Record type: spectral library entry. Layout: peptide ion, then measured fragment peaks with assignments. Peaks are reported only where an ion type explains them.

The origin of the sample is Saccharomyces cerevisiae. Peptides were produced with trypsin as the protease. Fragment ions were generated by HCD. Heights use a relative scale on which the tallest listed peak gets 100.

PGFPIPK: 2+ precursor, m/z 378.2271
120.081 / 33 (immonium F)
127.086 / 7 (a2)
129.103 / 58 (y1-H2O)
130.087 / 23 (y1-NH3)
147.113 / 55 (y1)
155.082 / 43 (b2)
226.156 / 21 (y2-H2O)
244.167 / 100 (y2)
274.154 / 8 (a3)
302.151 / 42 (b3)
371.210 / 13 (a4)
399.203 / 44 (b4)
454.305 / 10 (y4)
484.297 / 15 (a5)
512.287 / 10 (b5)
658.398 / 22 (y6)
P(correct): 99%